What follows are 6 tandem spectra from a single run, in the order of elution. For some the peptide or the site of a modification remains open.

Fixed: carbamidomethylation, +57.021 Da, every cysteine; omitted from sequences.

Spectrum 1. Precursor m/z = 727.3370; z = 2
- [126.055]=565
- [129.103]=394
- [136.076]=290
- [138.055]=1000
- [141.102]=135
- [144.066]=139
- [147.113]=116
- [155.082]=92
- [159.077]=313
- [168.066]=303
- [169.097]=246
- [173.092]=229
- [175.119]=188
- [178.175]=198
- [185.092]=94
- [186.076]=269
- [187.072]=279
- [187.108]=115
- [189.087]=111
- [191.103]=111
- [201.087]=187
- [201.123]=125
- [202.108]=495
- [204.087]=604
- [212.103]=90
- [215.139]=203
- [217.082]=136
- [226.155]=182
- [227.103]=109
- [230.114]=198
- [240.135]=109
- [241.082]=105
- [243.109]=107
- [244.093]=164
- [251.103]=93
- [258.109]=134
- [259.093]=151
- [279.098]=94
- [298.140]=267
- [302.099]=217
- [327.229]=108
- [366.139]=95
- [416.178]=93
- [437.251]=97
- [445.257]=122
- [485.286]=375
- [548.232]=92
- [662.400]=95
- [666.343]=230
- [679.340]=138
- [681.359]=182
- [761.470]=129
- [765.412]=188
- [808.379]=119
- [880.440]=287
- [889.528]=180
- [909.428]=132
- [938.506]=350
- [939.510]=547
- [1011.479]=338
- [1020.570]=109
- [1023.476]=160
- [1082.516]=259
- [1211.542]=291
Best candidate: GGQEAMDVTTTSTR
Certainty: 90%
Runners-up: -
Fragment assignments:
175.119  y1
666.343  y6
765.412  y7
880.440  y8
1011.479  y9
1082.516  y10
243.109  b3

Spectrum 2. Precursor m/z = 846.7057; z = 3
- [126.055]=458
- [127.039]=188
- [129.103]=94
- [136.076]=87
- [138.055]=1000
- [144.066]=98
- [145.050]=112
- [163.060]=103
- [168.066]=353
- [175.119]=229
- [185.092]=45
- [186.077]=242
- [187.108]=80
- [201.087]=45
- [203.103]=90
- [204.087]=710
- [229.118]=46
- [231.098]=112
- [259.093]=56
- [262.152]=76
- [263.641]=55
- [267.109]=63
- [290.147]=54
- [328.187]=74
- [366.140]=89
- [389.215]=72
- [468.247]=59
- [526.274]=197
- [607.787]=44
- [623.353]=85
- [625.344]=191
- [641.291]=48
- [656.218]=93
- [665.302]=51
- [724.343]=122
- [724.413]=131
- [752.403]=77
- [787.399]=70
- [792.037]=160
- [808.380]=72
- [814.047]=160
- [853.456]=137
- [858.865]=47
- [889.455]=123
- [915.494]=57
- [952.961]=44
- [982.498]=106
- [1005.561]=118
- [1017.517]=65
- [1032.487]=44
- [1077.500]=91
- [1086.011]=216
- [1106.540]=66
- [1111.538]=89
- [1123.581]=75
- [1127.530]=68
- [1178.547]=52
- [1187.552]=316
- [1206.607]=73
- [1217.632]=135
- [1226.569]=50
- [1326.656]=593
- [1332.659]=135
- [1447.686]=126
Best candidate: TQ[Deamidated]ELRS[Phospho]AKDSDDEEEVVHVDR
Certainty: 90%
Runners-up: -
Fragment assignments:
175.119  y1
290.147  y2
389.215  y3
526.274  y4
263.641  y4²⁺
625.344  y5
724.413  y6
853.456  y7
982.498  y8
1111.538  y9
1226.569  y10
231.098  b2
607.787  b11-H3PO4²⁺
665.302  b12-H3PO4²⁺
858.865  b15-H3PO4²⁺
203.103  a2
814.047  prec-H3PO4³⁺
328.187  int. EVV

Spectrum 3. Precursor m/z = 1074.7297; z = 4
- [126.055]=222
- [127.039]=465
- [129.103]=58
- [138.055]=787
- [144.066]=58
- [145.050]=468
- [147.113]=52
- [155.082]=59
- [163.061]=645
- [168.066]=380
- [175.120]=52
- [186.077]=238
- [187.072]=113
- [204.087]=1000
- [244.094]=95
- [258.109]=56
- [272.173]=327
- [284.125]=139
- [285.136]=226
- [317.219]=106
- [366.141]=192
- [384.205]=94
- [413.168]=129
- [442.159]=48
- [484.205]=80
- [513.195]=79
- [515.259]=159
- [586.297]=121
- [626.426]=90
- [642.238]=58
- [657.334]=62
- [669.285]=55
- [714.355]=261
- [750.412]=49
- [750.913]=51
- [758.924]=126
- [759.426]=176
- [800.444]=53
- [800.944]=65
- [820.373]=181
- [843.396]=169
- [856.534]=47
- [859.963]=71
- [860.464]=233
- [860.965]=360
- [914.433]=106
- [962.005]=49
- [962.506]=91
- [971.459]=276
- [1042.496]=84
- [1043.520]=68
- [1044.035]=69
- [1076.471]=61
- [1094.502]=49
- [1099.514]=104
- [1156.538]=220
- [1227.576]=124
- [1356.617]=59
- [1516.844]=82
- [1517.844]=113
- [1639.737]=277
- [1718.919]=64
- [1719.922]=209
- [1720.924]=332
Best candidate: none found

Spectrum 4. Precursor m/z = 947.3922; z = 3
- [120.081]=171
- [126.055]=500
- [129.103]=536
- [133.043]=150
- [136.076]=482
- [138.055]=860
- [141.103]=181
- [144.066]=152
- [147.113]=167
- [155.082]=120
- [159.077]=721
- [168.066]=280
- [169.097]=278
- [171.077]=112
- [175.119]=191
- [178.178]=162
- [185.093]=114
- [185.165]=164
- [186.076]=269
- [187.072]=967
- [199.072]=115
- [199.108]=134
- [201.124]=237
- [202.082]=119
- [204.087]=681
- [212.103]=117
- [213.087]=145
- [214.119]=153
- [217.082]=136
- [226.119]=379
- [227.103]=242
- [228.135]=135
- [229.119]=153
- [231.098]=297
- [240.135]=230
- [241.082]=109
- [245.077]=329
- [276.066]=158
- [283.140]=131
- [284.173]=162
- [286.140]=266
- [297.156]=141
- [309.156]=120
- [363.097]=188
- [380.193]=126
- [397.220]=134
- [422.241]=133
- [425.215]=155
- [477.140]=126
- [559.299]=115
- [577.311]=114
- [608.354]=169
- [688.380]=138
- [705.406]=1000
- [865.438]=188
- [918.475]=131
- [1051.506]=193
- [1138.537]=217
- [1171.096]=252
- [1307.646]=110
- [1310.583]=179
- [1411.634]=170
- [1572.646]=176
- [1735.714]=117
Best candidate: DAVN[Deamidated]SCDITEYCTGDSGQ[Deamidated]CPPNLHK
Certainty: 60%
Runners-up: DAVNSCDITEYCTGDSGQ[Deamidated]CPPNLHK isolated at M+1, probability 15%
Fragment assignments (top candidate):
147.113  y1
284.173  y2
608.354  y5
705.406  y6
865.438  y7
1051.506  y9
1138.537  y10
1310.583  y12
1411.634  y13
187.072  b2
286.140  b3
129.103  y1-H2O
688.380  y6-NH3
159.077  a2
309.156  int. PPN
363.097  int. N[Deamidated]SC
422.241  int. PPNL
559.299  int. PPNLH
133.043  imm. C(cam)
136.076  imm. Y

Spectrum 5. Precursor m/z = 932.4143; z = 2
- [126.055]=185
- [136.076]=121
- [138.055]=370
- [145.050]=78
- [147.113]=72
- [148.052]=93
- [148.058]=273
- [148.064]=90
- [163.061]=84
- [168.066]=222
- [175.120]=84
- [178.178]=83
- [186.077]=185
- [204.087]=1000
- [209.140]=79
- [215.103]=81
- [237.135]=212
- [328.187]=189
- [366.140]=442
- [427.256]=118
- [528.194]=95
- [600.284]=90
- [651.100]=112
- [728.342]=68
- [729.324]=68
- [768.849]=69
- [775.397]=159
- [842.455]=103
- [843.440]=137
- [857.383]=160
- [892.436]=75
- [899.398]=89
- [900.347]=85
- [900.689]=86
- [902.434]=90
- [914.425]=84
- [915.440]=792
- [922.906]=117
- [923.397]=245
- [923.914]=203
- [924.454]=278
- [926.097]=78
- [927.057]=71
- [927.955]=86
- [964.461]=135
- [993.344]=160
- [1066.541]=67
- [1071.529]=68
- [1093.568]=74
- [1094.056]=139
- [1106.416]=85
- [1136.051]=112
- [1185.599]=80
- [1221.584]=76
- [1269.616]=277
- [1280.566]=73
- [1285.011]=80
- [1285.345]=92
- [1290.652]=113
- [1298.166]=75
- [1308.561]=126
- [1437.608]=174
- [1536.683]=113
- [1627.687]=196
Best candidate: not identified

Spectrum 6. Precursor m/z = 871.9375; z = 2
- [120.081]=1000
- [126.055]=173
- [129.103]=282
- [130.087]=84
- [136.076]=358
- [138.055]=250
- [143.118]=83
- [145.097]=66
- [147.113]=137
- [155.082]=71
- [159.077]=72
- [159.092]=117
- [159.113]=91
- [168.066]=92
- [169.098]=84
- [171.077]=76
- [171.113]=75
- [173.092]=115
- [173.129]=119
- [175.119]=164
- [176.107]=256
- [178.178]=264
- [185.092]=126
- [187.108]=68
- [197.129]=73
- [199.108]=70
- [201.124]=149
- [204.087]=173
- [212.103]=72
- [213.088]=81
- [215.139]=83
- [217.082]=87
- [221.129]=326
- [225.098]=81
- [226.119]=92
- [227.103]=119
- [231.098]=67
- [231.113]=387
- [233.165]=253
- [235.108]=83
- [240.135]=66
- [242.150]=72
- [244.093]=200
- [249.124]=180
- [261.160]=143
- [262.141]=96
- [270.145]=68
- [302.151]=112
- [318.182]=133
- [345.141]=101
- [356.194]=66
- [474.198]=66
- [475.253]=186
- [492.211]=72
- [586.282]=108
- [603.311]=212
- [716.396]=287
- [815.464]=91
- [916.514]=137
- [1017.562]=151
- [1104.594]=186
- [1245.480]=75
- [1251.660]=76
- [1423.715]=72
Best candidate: FTAGDFSTTVIQNVN[Deamidated]K
Certainty: 85%
Runners-up: FTAGDFSTTVIQN[Deamidated]VNK, probability 15%
Fragment assignments (top candidate):
147.113  y1
262.141  y2
475.253  y4
603.311  y5
716.396  y6
815.464  y7
916.514  y8
1017.562  y9
1104.594  y10
1251.660  y11
1423.715  y13
249.124  b2
492.211  b5
129.103  y1-H2O
130.087  y1-NH3
586.282  y5-NH3
231.113  b2-H2O
302.151  b3-H2O
474.198  b5-H2O
221.129  a2
145.097  int. TA-CO
155.082  int. TA-H2O
173.092  int. TA
173.129  int. TV-CO
201.124  int. TV
235.108  int. FS
242.150  int. IQ
244.093  int. AGD
345.141  int. TAGD
356.194  int. IQN
120.081  imm. F

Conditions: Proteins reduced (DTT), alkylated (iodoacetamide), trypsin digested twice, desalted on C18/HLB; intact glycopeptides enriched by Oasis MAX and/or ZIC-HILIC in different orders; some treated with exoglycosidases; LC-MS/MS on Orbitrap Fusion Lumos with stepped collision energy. Experimental condition: organism: Mus musculus; material: brain; treatment: sialidase. Peptides were produced with trypsin as the protease. The fragmentation method was HCD, and the measurements were made on Orbitrap Fusion Lumos.